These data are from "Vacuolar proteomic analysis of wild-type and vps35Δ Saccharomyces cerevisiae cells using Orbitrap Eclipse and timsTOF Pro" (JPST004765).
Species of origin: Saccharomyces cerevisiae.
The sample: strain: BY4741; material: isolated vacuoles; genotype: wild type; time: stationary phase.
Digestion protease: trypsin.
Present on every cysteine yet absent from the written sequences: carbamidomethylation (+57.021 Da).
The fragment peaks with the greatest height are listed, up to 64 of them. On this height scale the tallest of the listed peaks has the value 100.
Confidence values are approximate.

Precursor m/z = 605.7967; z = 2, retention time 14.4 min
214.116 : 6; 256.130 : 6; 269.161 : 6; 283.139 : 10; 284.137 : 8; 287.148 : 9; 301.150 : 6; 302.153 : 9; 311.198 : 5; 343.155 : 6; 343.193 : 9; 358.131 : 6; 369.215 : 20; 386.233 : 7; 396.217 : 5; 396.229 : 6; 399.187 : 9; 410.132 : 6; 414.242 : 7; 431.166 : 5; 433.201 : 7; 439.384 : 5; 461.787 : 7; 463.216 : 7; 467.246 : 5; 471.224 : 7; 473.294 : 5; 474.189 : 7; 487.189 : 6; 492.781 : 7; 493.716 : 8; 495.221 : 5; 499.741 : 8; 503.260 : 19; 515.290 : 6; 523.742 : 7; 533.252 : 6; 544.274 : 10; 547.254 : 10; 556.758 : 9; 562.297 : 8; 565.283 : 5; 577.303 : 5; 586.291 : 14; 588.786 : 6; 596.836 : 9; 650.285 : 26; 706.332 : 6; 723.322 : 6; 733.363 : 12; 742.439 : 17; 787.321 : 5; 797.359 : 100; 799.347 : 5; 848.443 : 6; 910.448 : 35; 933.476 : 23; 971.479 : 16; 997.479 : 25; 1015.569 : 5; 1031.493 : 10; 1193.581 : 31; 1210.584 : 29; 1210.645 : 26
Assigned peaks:
503.260  y4+
650.285  y5+ +M[+15.9949]
797.359  y6+ +F
399.187  y6++
910.448  y7+ +L
997.479  y8+ +S
214.116  b2+ +VN
301.150  b3+ +S
414.242  b4+ +L
733.363  y6-CH4SO+
933.476  y8-CH4SO+
547.254  y9-H2O++
283.139  b3-H2O+
396.229  b4-H2O+
544.274  b5-NH3+
1210.584  precursor+
Top hit: VNSLFM[+15.9949]DNVR
ID confidence: 99%
Modifications: oxidation on M6 | Elemental formula: C51H83N15O17S | Theoretical neutral mass: 1209.5812 Da | Cleavages seen: 5 of 9 | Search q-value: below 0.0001 | Protein match: Intermembrane lipid transfer protein VPS13 (VPS13, Q07878) | Residues: 2800-2809 | Measured neutral mass: 1209.579 Da | Residues the ladder does not order: V1-N2, D7-R10